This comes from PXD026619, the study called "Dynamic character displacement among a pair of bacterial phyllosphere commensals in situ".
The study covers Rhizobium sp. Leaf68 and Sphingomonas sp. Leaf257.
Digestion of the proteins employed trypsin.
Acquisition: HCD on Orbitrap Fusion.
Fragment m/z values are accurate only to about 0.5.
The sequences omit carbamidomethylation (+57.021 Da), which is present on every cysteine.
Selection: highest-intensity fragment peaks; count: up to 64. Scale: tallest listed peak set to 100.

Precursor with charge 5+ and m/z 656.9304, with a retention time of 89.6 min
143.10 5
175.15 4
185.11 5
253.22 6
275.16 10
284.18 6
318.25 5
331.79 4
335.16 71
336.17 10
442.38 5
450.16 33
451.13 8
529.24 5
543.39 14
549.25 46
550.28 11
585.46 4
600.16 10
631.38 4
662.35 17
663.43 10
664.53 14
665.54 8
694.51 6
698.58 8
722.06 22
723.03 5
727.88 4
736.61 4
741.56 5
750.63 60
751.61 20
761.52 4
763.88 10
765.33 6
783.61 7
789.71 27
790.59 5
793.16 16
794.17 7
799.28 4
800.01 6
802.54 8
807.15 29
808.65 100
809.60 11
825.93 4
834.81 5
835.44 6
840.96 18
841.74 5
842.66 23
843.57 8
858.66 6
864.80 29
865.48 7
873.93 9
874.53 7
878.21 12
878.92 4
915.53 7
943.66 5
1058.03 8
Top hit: GILIEHRHELEDGIAAMLDHDGPVIVDCR
Certainty: 99%
Other contenders: none found
Modified residues: only the fixed ones | Formula: C140H226N42O45S2 | Matched intensity: 67% | Bond coverage: 18 of 28 | Measured neutral mass: 3279.616 Da
Peak annotations:
- b22³⁺, 808.65
- y2, 335.16
- b13²⁺, 750.63
- y4, 549.25
- y3, 450.16
- b14²⁺, 807.15
- b21³⁺, 789.71
- b15²⁺, 842.66
- b12²⁺, 722.06
- b23³⁺, 840.96
- y5, 662.35
- b11²⁺, 664.53
- b9²⁺, 543.39
- b16²⁺, 878.21
- y4 isotope, 550.28
- b10²⁺, 600.16
- y4²⁺, 275.16
- y13²⁺, 763.88
- y3 isotope, 451.13
- y8, 915.53
- b3, 284.18
- a2, 143.10
- b17²⁺, 943.66
- y5²⁺, 331.79
- y1, 175.15
- y6, 761.52